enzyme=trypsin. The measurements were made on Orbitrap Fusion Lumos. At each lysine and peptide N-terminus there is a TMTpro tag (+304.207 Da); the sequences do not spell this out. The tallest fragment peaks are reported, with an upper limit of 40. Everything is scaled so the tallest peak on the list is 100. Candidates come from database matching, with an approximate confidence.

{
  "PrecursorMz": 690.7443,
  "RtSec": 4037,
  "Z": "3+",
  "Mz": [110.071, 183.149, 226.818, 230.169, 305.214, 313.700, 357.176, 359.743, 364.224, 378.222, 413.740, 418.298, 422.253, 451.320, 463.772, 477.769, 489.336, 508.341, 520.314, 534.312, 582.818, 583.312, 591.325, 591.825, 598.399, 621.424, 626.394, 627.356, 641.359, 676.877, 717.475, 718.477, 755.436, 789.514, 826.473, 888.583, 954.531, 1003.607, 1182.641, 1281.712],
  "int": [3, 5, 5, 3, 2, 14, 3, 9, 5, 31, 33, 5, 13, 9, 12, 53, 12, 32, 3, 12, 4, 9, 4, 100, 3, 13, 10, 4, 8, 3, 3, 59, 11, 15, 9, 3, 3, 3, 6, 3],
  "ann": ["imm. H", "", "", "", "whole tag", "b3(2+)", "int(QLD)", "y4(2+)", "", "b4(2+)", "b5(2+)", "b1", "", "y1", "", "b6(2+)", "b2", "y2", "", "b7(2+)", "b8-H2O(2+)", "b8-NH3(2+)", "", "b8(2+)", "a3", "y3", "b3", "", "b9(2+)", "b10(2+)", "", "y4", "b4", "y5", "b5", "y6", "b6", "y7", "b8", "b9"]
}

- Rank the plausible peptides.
  LAHEAQLDVAPLGK (99%)

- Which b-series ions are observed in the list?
  b1, b2, b3, b4, b5, b6, b7, b8, b9 and b10.

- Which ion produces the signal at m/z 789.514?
  Peak m/z 789.514 -> y5: the last 5 residues (APLGK), charge 1+.

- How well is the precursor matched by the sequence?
  Against the calculated m/z of 690.7449, the error is -0.9 ppm.

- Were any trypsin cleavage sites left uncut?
  None present.